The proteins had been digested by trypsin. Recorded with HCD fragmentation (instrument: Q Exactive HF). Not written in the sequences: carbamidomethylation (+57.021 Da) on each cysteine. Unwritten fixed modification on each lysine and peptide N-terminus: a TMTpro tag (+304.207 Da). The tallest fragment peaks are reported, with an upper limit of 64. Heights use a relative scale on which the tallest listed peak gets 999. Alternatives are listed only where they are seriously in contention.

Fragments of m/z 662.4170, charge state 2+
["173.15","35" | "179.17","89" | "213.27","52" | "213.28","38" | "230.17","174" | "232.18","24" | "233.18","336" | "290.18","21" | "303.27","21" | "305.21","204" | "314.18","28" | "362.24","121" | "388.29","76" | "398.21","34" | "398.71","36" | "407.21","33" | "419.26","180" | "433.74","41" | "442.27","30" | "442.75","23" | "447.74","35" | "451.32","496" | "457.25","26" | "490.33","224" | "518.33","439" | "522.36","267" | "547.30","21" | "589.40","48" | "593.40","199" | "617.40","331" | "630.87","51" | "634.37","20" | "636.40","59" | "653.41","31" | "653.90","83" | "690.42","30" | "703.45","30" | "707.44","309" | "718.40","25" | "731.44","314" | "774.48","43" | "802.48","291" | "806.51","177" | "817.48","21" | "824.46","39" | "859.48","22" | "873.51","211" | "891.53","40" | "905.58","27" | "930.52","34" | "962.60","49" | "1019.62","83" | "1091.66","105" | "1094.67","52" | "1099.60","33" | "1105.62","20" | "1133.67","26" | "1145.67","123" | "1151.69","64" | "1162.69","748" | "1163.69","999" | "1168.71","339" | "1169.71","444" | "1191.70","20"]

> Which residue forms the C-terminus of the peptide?
K = lysine.

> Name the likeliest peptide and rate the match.
GGVVNAAK
Assignment confidence: 0.99

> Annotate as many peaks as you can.
451.32 (y1); 522.36 (y2); 593.40 (y3); 707.44 (y4); 806.51 (y5); 905.58 (y6); 962.60 (y7); 362.24 (b1); 419.26 (b2); 518.33 (b3); 617.40 (b4); 731.44 (b5); 802.48 (b6); 873.51 (b7); 690.42 (y4-NH3); 490.33 (a3); 589.40 (a4); 703.45 (a5); 774.48 (a6); 653.41 (parent-H2O++); 653.90 (parent-NH3++); 305.21 (whole tag)

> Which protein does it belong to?
U2 snRNP-associated SURP motif-containing protein (U2SURP, O15042), residues 138 to 145.

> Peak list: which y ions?
y1, y2, y3, y4, y5, y6 and y7.

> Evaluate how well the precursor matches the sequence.
Calculated m/z: 662.4156; error: +2.1 ppm.